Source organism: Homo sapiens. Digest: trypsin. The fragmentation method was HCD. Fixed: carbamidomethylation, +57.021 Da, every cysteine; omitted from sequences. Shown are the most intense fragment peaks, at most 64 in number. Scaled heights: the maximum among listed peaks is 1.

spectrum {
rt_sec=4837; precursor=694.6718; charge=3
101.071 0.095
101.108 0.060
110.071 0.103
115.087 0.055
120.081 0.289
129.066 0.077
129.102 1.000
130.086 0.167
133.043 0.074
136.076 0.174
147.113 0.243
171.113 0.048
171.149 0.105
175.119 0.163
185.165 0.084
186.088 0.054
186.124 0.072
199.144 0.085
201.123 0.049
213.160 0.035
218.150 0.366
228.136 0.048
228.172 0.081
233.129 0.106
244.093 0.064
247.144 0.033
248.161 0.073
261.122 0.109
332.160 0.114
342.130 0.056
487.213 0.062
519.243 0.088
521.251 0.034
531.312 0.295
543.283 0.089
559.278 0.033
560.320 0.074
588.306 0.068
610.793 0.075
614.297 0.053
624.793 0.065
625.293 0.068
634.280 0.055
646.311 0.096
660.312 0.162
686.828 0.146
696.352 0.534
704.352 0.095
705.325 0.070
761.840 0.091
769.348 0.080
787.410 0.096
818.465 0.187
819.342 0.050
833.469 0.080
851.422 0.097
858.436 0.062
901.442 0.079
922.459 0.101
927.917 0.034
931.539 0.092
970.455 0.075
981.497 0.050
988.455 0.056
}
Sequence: KVFANPEDCVAFGKGEN[+0.9840]AK (0.99)
PTMs: deamidation on N17
Share of listed intensity explained: 42%
Bond coverage: 9 of 18
Observed mass: 2080.994 Da
Ions assigned: y1 147.11 | y2 218.15 | y5 519.24 | y7 704.35 | y8 851.42 | y9 922.46 | y14^2 761.84 | y17^2 927.92 | b2 228.17 | b5 560.32 | b8 901.44 | y1-H2O 129.10 | y1-NH3 130.09 | y2-NH3 201.12 | b5-NH3 543.28 | a1 101.11 | int(PED) 342.13 | F immonium 120.08 | C(cam) immonium 133.04